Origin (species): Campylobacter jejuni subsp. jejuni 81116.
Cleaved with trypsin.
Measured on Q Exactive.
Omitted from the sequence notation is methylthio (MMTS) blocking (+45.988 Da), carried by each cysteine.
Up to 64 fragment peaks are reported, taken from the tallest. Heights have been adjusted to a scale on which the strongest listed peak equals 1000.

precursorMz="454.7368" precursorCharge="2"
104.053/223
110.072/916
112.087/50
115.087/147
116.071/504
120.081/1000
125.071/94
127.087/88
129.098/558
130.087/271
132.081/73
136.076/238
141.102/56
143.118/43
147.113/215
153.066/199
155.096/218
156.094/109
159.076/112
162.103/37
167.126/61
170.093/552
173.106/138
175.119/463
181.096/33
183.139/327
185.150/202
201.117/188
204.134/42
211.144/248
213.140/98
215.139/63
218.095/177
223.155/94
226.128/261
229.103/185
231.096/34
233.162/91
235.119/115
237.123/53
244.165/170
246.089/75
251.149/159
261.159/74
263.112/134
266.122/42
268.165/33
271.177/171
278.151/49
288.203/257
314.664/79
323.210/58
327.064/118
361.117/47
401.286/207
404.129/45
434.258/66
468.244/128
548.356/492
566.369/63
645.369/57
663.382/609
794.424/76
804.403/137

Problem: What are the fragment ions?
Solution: 175.119 = y1 +R | 288.203 = y2 +L | 401.286 = y3 +I | 548.356 = y4 +F | 663.382 = y5 +D | 794.424 = y6 +M | 246.089 = b2 +NM | 361.117 = b3 +D | 271.177 = y2-NH3 | 645.369 = y5-H2O | 218.095 = a2 | 104.053 = imm M | 112.087 = imm R-NH3 | 120.081 = imm F

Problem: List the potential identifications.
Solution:
* NMDFILR, 99%

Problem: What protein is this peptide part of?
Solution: Glutamate--tRNA ligase 1 (gltX1, A8FLQ4), residues 31 to 37.